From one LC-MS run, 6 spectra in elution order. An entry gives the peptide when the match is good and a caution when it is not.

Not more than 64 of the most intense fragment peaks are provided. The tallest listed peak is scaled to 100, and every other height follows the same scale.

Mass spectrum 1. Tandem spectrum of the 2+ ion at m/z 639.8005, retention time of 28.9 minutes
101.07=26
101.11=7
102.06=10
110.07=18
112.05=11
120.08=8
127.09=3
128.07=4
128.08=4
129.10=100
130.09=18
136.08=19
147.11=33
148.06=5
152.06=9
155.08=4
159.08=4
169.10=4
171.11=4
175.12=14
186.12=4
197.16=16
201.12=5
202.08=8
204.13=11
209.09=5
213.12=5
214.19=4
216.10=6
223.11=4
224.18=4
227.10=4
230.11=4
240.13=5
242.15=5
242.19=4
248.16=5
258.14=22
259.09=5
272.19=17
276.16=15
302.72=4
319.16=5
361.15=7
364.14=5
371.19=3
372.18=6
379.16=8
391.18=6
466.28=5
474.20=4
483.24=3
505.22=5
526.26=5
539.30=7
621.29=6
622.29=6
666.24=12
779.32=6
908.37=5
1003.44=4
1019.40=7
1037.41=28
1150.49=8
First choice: KIEEIC(+57.02)N(+0.98)DEK [high]
Intensity explained: 49%; Bonds covered: 8 of 9; Protein match: Long-chain-fatty-acid--CoA ligase (acs-5, Q9XWD1); Measured neutral mass: 1277.586 Da; Order taken from the database: C6-N7
Fragment annotation: 147.11 is y1, 276.16 is y2, 391.18 is y3, 666.24 is y5, 779.32 is y6, 908.37 is y7, 1037.41 is y8, 1150.49 is y9, 242.19 is b2, 1003.44 is b8, 129.10 is y1-H2O, 130.09 is y1-NH3, 258.14 is y2-H2O, 1019.40 is y8-H2O, 224.18 is b2-H2O, 483.24 is b4-NH3, 101.11 is a1, 214.19 is a2, 372.18 is int. IEE, 102.06 is immonium E

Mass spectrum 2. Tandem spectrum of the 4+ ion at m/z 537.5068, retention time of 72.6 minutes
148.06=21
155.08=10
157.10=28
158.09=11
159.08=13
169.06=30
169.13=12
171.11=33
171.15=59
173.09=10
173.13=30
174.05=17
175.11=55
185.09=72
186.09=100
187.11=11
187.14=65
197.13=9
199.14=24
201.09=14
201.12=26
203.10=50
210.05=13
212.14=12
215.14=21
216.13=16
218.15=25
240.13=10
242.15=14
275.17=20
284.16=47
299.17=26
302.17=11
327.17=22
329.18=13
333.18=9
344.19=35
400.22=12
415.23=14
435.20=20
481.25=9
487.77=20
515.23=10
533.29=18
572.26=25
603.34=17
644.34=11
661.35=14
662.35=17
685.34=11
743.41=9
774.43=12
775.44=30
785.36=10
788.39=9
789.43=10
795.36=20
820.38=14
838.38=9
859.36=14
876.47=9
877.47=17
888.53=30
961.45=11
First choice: TTVVAAEGM(+31.99)HTGQFIHC(+57.02)GAK [very low]
Measured neutral mass: 2145.998 Da
Fragment annotation: 218.15 is y2, 275.17 is y3, 435.20 is y4, 572.26 is y5, 685.34 is y6, 203.10 is b2, 302.17 is b3, 515.23 is b10++, 201.12 is y2-NH3, 185.09 is b2-H2O, 284.16 is b3-H2O, 175.11 is a2, 242.15 is int. VAA

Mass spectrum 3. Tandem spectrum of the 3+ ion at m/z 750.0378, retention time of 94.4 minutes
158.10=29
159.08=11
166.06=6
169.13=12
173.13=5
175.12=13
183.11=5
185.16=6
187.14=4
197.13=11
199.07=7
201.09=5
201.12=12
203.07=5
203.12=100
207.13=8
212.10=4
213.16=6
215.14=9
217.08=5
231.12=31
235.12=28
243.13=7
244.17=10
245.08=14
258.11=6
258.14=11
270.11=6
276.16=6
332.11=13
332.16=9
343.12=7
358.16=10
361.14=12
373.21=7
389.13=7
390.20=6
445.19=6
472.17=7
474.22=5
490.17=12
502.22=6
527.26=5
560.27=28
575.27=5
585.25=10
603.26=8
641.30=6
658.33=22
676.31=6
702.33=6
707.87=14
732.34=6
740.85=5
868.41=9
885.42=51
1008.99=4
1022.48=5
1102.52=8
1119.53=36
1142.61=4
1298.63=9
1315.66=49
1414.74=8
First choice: MVTGSDEIVPVPHPFNHNEK at M+1 [high]
Intensity explained: 77%; Bonds covered: 11 of 19; Protein match: 39S ribosomal protein L1, mitochondrial (mrpl-1, Q7KPW7); Measured neutral mass: 2247.092 Da (M+1 peak); Order taken from the database: M1-V2, G4-I8, P10-V11, P14-F15, E19-K20
Fragment annotation: 276.16 is y2, 390.20 is y3, 527.26 is y4, 641.30 is y5, 885.42 is y7, 1022.48 is y8, 1119.53 is y9, 560.27 is y9++, 1315.66 is y11, 658.33 is y11++, 1414.74 is y12, 707.87 is y12++, 1008.99 is y18++, 231.12 is b2, 332.16 is b3, 258.14 is y2-H2O, 868.41 is y7-NH3, 1102.52 is y9-NH3, 1298.63 is y11-NH3, 203.12 is a2, 159.08 is int. TG, 169.13 is int. VP-CO, 173.13 is int. VT-CO, 183.11 is int. VT-H2O, 185.16 is int. IV-CO, 197.13 is int. VP, 201.12 is int. VT, 203.07 is int. SD, 207.13 is int. PH-CO, 213.16 is int. IV, 215.14 is int. EI-CO, 217.08 is int. DE-CO, 235.12 is int. PH, 243.13 is int. EI, 245.08 is int. DE, 332.11 is int. SDE, 358.16 is int. DEI, 361.14 is int. TGSD, 389.13 is int. GSDE, 445.19 is int. SDEI

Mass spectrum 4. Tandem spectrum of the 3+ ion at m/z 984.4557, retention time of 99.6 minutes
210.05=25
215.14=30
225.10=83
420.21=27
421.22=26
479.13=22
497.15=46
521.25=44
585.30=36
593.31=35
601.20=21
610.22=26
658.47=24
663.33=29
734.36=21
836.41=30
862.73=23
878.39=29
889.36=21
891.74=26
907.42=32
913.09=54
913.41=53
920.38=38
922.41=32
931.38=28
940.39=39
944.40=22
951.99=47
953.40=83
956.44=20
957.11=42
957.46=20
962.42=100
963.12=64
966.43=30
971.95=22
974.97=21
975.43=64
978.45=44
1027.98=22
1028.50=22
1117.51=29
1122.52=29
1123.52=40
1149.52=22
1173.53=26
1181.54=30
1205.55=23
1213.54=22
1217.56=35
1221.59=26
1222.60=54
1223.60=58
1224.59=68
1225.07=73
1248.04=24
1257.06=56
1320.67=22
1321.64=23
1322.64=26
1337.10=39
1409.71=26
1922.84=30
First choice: TISHSQYQM(+31.99)STEEIDRQYETFGLR [very low]
Measured neutral mass: 2950.345 Da
Fragment annotation: 585.30 is y9++, 1149.52 is y18++, 1213.54 is y19++, 1257.06 is y20++, 215.14 is b2, 1248.04 is y20-H2O++, 421.22 is b4-H2O, 978.45 is p-H2O+++

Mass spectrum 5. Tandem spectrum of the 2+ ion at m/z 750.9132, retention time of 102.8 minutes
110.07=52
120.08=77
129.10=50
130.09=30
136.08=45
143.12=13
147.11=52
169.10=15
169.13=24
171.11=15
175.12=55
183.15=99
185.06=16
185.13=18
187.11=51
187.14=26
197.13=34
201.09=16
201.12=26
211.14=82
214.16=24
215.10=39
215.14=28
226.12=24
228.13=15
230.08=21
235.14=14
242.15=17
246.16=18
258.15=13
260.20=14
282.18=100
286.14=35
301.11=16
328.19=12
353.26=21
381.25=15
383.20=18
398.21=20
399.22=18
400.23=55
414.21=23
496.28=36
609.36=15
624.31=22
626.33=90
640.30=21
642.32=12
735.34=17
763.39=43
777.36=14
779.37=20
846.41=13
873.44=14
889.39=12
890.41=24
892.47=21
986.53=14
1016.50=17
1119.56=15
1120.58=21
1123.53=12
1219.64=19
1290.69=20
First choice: PLAVDLLH(+15.99)PEPQR [low]; PLAVDLLHP(+15.99)EPQR [very low]
Measured neutral mass: 1499.812 Da
Fragment annotation, assuming the first: 175.12 is y1, 400.23 is y3, 626.33 is y5, 779.37 is y6, 892.47 is y7, 1120.58 is y9, 1219.64 is y10, 1290.69 is y11, 211.14 is b2, 282.18 is b3, 381.25 is b4, 496.28 is b5, 609.36 is b6, 383.20 is y3-NH3, 183.15 is a2, 353.26 is a4, 286.14 is int. AVD, 328.19 is int. VDL, 399.22 is int. LAVD, 110.07 is immonium H

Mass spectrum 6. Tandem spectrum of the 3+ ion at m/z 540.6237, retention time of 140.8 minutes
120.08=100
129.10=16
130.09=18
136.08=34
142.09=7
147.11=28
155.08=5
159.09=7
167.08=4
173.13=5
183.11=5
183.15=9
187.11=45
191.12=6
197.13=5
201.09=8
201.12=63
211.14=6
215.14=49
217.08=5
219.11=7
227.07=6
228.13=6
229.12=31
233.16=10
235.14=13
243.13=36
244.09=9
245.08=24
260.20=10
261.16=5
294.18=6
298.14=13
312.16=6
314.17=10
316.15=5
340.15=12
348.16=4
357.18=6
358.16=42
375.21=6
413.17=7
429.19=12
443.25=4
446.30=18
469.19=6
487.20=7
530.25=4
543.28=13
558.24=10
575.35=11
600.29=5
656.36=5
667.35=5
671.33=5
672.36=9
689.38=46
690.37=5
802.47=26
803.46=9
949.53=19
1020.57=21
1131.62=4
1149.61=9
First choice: IEDLEAFLNEK(+58.01)IK [medium]
Measured neutral mass: 1618.849 Da
Fragment annotation: 147.11 is y1, 260.20 is y2, 446.30 is y3, 689.38 is y5, 802.47 is y6, 949.53 is y7, 1020.57 is y8, 1149.61 is y9, 243.13 is b2, 358.16 is b3, 600.29 is b5, 671.33 is b6, 129.10 is y1-H2O, 130.09 is y1-NH3, 672.36 is y5-NH3, 340.15 is b3-H2O, 215.14 is a2, 191.12 is int. AF-CO, 201.09 is int. EA, 201.12 is int. DL-CO, 217.08 is int. ED-CO, 219.11 is int. AF, 227.07 is int. ED-H2O, 228.13 is int. LN, 229.12 is int. DL, 233.16 is int. FL-CO, 244.09 is int. NE, 245.08 is int. ED, 261.16 is int. FL, 298.14 is int. EK(+58.01)-H2O, 314.17 is int. LEA, 316.15 is int. EK(+58.01), 348.16 is int. EAF, 357.18 is int. LNE, 487.20 is int. EDLE, 543.28 is int. LNEK(+58.01), 120.08 is immonium F

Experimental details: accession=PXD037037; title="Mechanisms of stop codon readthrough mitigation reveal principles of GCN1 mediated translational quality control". Organisms in this study: Caenorhabditis elegans and Homo sapiens. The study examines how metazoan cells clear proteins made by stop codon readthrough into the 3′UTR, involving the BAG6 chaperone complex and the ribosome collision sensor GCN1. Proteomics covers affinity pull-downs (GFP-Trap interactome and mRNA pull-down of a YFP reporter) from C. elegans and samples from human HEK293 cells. The protease used was trypsin. Precursors were fragmented using HCD; instrument: Q Exactive HF.